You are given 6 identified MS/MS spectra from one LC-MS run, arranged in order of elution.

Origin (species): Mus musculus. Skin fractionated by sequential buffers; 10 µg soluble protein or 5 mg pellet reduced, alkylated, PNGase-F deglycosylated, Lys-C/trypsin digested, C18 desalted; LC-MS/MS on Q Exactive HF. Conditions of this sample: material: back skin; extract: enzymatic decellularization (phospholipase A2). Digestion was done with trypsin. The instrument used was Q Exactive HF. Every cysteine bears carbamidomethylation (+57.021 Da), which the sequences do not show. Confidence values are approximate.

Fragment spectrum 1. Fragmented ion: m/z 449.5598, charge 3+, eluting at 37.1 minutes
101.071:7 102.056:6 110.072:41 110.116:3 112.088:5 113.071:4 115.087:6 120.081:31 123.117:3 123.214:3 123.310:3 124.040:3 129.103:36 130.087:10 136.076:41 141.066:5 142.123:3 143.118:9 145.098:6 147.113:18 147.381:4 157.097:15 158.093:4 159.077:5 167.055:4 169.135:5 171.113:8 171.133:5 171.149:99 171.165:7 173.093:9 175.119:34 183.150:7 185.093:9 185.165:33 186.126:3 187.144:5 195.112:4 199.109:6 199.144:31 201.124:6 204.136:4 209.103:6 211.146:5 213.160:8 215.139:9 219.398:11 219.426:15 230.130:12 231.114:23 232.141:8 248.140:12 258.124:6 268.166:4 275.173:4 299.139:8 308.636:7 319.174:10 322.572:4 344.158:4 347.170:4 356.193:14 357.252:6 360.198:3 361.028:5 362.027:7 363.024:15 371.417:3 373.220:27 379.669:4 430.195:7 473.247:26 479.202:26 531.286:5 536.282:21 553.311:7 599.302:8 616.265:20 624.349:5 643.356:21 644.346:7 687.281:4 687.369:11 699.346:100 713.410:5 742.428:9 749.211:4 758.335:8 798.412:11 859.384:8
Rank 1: QFVLTAAHCSGR
Posterior probability: 0.99
Monoisotopic mass: 1345.6561 Da
Explained intensity: 26%
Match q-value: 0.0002
Protein: Mast cell protease 4 (Mcpt4, Q3UN88)
Protein's organism: Mus musculus
Assigned peaks: 101.071 a1; 110.072 imm. H; 112.088 imm. R-NH3; 120.081 imm. F; 158.093 y1-NH3; 175.119 y1; 232.141 y2; 248.140 a2; 258.124 b2-H2O; 308.636 y5++; 319.174 y3; 344.158 y6++; 379.669 y7++; 430.195 y8++; 479.202 y4; 536.282 y10++; 616.265 y5; 643.356 b6-NH3; 713.410 b7-H2O; 758.335 y7; 859.384 y8

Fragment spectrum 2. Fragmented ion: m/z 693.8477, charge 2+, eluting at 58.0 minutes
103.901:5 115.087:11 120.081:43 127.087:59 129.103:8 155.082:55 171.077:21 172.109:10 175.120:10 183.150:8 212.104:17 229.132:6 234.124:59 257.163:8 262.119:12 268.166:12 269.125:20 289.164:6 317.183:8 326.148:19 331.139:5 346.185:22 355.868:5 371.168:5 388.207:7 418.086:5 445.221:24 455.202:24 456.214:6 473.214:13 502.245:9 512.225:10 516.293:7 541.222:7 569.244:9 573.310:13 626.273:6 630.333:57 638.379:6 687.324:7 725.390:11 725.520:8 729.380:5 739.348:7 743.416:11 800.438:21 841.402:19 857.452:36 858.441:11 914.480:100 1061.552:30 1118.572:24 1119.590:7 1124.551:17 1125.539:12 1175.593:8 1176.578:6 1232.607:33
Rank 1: GPGGGFGGGIGGGIGGGR
Posterior probability: 0.99
Monoisotopic mass: 1385.6800 Da
Explained intensity: 69%
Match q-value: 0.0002
Protein: Keratin, type II cytoskeletal 1b (Krt77, Q6IFZ6)
Protein's organism: Mus musculus
Assigned peaks: 120.081 imm. F; 127.087 a2; 155.082 b2; 175.120 y1; 212.104 b3; 262.119 internal-GGF; 269.125 b4; 289.164 y3; 326.148 b5; 346.185 y4; 445.221 a6; 455.202 b6-H2O; 473.214 b6; 512.225 b7-H2O; 516.293 y6; 569.244 b8-H2O; 573.310 y7; 626.273 b9-H2O; 630.333 y8; 739.348 b10-H2O; 743.416 y9; 800.438 y10; 857.452 y11; 914.480 y12; 1061.552 y13; 1118.572 y14; 1175.593 y15; 1232.607 y16

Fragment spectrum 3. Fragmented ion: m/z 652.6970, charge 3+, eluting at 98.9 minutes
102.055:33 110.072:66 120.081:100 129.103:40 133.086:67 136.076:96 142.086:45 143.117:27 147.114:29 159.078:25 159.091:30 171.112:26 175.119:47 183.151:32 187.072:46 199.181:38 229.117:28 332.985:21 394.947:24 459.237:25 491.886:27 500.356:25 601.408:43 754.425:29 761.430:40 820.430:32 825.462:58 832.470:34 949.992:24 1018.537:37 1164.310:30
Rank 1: LIHFSGVALGEACTIVLR
Posterior probability: 0.90
Monoisotopic mass: 1955.0663 Da
Explained intensity: 55%
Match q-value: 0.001
Protein: T-complex protein 1 subunit beta (Cct2, P80314)
Protein's organism: Mus musculus
Assigned peaks: 102.055 imm. E; 110.072 imm. H; 120.081 imm. F; 143.117 internal-VA-CO; 159.078 internal-GE-CO; 171.112 internal-VA; 175.119 y1; 187.072 internal-GE; 199.181 a2; 500.356 y4; 601.408 y5; 754.425 b7; 761.430 y6; 825.462 b8; 832.470 y7; 1018.537 y9

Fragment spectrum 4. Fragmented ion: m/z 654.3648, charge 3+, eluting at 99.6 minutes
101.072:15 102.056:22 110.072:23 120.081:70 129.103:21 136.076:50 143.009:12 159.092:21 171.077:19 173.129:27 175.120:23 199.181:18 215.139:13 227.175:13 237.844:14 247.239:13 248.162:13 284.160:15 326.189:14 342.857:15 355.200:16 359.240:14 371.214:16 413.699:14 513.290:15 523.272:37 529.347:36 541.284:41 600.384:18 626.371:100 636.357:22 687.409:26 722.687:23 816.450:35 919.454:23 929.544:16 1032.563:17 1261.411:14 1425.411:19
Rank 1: QISRDYGVLLESAGIALR
Posterior probability: 0.90
Monoisotopic mass: 1960.0742 Da
Explained intensity: 32%
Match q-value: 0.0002
Protein: Thioredoxin-dependent peroxide reductase, mitochondrial (Prdx3, P20108)
Protein's organism: Mus musculus
Assigned peaks: 101.072 a1; 102.056 imm. E; 136.076 imm. Y; 175.120 y1; 359.240 y3; 529.347 y5; 600.384 y6; 687.409 y7; 816.450 y8; 919.454 b8; 929.544 y9; 1032.563 b9

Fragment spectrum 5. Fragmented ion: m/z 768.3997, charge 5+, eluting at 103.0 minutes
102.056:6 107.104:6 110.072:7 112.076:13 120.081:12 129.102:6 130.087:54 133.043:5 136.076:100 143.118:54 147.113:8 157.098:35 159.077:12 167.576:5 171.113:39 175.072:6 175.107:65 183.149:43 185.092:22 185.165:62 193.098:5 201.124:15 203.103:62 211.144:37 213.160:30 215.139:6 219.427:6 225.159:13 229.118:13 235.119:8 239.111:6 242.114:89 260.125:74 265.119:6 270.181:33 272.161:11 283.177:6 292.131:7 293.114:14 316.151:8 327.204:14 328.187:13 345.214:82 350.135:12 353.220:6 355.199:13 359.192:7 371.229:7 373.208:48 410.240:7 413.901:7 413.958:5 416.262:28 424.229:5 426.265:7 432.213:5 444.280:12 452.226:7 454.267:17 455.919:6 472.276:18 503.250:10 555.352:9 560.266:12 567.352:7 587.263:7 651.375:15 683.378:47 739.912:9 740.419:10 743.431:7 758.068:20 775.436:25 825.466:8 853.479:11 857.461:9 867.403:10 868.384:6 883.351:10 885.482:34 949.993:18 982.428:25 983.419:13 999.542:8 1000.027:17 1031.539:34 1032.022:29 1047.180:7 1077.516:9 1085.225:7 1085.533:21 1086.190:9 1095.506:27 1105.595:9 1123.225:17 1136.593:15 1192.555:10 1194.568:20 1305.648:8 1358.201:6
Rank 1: TTGIVLDSGDGVTHNVPIYEGYALPHAIM[Oxidation]RLDLAGR
Posterior probability: 0.90
Monoisotopic mass: 3836.9520 Da
Explained intensity: 72%
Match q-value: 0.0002
Assigned peaks: 102.056 imm. E; 110.072 imm. H; 129.102 internal-GV-CO; 136.076 imm. Y; 143.118 internal-GI-CO; 157.098 internal-GV; 159.077 internal-TG; 171.113 internal-GI; 175.107 a2; 183.149 internal-PI-CO; 185.092 b2-H2O; 185.165 internal-IV-CO; 201.124 internal-VT; 203.103 b2; 211.144 internal-PI; 213.160 internal-IV; 229.118 internal-LD; 235.119 internal-PH; 242.114 b3-H2O; 260.125 b3; 265.119 internal-YE-CO; 270.181 internal-GIV; 272.161 internal-TGI; 292.131 internal-GYA; 293.114 internal-YE; 316.151 internal-LDS; 328.187 internal-VLD; 345.214 a4; 350.135 internal-YEG; 355.199 b4-H2O; 371.229 internal-TGIV; 373.208 b4; 416.262 y4; 444.280 a5; 452.226 internal-VTHN; 454.267 b5-H2O; 455.919 y12+++; 472.276 b5; 503.250 internal-PIYE; 567.352 b6-H2O; 651.375 y12-CH4SO++; 683.378 y12++; 739.912 y13++; 740.419 y13++ isotope; 743.431 y14-CH4SO++; 758.068 y20+++; 775.436 y14++; 853.479 y16-CH4SO++; 885.482 y16++; 949.993 y17++; 1031.539 y18++; 1136.593 y20++

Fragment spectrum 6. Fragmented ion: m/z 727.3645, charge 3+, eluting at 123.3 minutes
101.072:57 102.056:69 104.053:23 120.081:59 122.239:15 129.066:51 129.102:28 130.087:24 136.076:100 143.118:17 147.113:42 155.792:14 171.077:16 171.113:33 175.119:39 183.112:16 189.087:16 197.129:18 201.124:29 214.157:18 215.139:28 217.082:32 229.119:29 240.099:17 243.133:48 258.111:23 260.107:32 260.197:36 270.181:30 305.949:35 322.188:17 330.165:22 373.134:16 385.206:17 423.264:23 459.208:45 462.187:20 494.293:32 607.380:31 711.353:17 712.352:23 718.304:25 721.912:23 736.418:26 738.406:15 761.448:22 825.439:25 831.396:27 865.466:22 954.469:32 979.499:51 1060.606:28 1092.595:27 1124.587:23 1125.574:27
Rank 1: TDLEMQIEQLNEELAYLK
Posterior probability: 0.99
Monoisotopic mass: 2179.0719 Da
Explained intensity: 48%
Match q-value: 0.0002
Protein: Keratin, type I cytoskeletal 15 (Krt15, Q61414)
Protein's organism: Mus musculus
Assigned peaks: 101.072 imm. Q; 102.056 imm. E; 104.053 imm. M; 129.102 y1-H2O; 130.087 y1-NH3; 136.076 imm. Y; 147.113 y1; 189.087 a2; 217.082 b2; 260.197 y2; 330.165 b3; 373.134 internal-NEE; 423.264 y3; 459.208 b4; 494.293 y4; 607.380 y5; 718.304 b6; 736.418 y6; 831.396 b7; 865.466 y7; 979.499 y8; 1092.595 y9